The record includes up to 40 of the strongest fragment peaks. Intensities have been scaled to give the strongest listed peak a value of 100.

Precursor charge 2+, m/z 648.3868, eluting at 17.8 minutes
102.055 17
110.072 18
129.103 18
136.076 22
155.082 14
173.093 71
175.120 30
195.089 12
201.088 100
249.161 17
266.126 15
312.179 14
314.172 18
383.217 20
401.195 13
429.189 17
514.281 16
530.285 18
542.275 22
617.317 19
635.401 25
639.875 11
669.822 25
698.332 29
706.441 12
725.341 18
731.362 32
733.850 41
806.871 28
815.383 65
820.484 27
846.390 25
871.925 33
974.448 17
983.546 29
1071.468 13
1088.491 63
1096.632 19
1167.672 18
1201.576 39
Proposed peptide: KALYNAPLHLR
Confidence: 99%
Modifications: none
Formula: C60H98N18O14
Calculated mass: 1294.7510 Da
Mass error: +6.2 ppm
Intensity explained: 20%
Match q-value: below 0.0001
Organism: Methanococcus maripaludis
Order taken from the database: P7-L10
Peak annotations: y1 = 175.120 | y5 = 635.401 | y6 = 706.441 | y7 = 820.484 | y8 = 983.546 | y9 = 1096.632 | y10 = 1167.672 | parent-NH3²⁺ = 639.875 | immonium H = 110.072 | immonium Y = 136.076
Looks chimeric with: AEIYAGHLNQDNSFAHR (3+), giving b2 = 201.088 | y2 = 312.179 | b3 = 314.172 | y3 = 383.217 | y4 = 530.285 | y5 = 617.317 | y6 = 731.362 | y7 = 846.390 | y8 = 974.448 | y9 = 1088.491 | y10 = 1201.576

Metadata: Species listed for the study: Nitratidesulfovibrio vulgaris str. Hildenborough and Methanococcus maripaludis S2. The study examines how membrane proteins change when the methanogenic archaeon Methanococcus maripaludis grows in syntrophic coculture with the bacterium Desulfovibrio vulgaris. Monocultures of each partner and cocultures were grown anaerobically in CCMA medium to stationary phase, in 5 biological replicates each, and analysed by label-free proteomics. Recorded for this sample: material: whole cells; medium: CCMA medium, anaerobic, 37 °C; time: stationary phase. Proteins were subjected to digestion with trypsin. Acquired on Orbitrap Exploris 480 with HCD.